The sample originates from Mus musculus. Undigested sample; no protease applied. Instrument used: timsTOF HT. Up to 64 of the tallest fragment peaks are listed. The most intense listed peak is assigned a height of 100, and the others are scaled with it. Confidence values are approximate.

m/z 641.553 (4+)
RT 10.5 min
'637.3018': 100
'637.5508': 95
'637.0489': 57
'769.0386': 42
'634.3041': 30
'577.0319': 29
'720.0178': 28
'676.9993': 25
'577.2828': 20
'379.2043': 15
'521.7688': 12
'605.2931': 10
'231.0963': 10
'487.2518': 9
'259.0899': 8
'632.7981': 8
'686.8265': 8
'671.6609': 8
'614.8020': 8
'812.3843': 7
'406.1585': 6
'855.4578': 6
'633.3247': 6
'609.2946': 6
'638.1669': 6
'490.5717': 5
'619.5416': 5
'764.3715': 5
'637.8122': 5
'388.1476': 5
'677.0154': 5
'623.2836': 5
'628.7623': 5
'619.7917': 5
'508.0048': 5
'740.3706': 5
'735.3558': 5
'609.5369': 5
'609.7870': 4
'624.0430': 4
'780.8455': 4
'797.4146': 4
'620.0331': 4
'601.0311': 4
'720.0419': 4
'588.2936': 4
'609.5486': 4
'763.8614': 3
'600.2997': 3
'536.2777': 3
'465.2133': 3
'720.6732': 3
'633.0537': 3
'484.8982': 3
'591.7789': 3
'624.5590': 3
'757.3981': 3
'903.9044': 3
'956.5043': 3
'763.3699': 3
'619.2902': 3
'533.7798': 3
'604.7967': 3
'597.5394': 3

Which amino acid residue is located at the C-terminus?
A, alanine.

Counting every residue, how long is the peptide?
The peptide is 23 residues long.

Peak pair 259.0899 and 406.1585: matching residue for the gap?
Measured gap 147.0686 versus residue mass 147.0684: a match to phenylalanine (F).

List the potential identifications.
EEFEKSRMGPSGGEGVEPERREA
Match confidence: 99%

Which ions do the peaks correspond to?
- a2, 231.0963
- b2, 259.0899
- y6++, 379.2043
- b3-H2O, 388.1476
- b3, 406.1585
- y14+++, 490.5717
- y9++, 521.7688
- y21++++, 577.0319
- y10-H2O++, 577.2828
- y17+++, 605.2931
- y22++++, 609.2946
- y22++++ M+1, 609.5486
- y11++, 614.8020
- y18+++, 634.3041
- precursor-H2O++++, 637.0489
- precursor-NH3++++, 637.3018
- precursor-NH3++++ M+1, 637.5508
- y19+++, 676.9993
- y13++, 686.8265
- y20+++, 720.0178
- y14++, 735.3558
- y6-NH3, 740.3706
- y6, 757.3981
- y15++, 763.8614
- y21+++, 769.0386
- b15-H2O++, 780.8455
- b17++, 903.9044